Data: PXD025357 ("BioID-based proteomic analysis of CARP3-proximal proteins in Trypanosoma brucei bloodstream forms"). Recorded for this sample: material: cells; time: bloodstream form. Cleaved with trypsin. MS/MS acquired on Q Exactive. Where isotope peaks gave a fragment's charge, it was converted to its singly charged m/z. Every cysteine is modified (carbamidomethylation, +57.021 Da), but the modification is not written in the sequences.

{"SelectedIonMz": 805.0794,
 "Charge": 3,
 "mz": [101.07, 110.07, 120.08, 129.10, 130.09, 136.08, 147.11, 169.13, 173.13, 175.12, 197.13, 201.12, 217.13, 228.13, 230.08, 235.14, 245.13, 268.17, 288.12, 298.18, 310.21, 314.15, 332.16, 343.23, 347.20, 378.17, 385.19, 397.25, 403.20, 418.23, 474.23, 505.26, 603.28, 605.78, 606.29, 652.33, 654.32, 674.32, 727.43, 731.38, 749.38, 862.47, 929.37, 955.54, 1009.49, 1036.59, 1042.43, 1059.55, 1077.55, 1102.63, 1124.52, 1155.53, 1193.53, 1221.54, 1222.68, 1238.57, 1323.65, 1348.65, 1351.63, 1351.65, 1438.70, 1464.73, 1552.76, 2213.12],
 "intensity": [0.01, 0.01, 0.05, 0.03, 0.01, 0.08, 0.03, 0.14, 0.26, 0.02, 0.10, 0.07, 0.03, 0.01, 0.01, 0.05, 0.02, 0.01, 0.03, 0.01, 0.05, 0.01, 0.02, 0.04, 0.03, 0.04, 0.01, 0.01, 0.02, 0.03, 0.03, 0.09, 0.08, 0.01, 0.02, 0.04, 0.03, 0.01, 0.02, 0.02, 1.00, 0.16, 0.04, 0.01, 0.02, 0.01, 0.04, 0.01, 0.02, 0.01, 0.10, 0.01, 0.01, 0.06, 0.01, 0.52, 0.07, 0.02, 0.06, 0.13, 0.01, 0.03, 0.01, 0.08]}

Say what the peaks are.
{"imm. H": 110.07, "imm. F": 120.08, "y1-H2O": 129.10, "y1-NH3": 130.09, "y1": 147.11, "PV-CO internal": 169.13, "a2": 173.13, "PV internal": 197.13, "b2": 201.12, "PF-CO internal": 217.13, "NI internal": 228.13, "DN internal": 230.08, "PF internal": 245.13, "b3": 298.18, "LPV internal": 310.21, "PFS-H2O internal": 314.15, "PFS internal": 332.16, "y3": 347.20, "b4": 397.25, "PFSA internal": 403.20, "y4": 418.23, "PFSAA internal": 474.23, "y5": 505.26, "PFSAAE internal": 603.28, "y6": 652.33, "y7-H2O": 731.38, "y7": 749.38, "y8": 862.47, "b13": 1438.70, "y20": 2213.12}

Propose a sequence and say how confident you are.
{"SLPVLLCHGTMDNIIPFSAAEK": "confident"}

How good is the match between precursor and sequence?
Using the theoretical m/z of 805.0800, one obtains an error of -0.7 ppm.